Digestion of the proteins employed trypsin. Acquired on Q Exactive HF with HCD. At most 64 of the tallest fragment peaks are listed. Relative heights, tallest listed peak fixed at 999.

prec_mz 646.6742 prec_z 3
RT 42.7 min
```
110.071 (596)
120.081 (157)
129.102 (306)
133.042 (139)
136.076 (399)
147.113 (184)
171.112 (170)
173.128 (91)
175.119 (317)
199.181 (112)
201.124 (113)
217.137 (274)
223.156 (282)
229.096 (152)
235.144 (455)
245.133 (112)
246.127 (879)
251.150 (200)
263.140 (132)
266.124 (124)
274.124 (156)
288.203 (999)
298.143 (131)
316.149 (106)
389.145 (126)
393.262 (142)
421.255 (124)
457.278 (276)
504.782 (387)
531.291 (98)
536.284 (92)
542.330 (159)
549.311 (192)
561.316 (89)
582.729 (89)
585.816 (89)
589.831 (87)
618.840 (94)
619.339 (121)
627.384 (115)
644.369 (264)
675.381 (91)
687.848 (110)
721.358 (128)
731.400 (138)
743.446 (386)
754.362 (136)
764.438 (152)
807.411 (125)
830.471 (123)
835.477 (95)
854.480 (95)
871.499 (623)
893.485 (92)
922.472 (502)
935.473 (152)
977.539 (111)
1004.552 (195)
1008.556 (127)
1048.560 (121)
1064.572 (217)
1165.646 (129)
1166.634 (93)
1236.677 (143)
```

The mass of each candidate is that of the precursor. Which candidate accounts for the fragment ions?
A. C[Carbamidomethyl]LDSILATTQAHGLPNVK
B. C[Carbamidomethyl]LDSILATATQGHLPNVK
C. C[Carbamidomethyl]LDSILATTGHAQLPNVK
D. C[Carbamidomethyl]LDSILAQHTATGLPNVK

(A)
Tally of matched b and y ions: 12 for A, 10 for B, 9 for C and 9 for D.

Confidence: 0.99
Peak identities: 246.127 is a2 | 110.071 is imm(H) | 129.102 is y1-H2O | 457.278 is y4 | 1064.572 is y10 | 147.113 is y1 | 274.124 is b2 | 764.438 is y7 | 1236.677 is y12 | 133.042 is a1 | 1165.646 is y11 | 389.145 is b3 | 266.124 is int. AHG | 619.339 is y12(2+) iso1 | 627.384 is y6 | 316.149 is int. LDS | 835.477 is y8 | 618.840 is y12(2+) | 675.381 is y13(2+)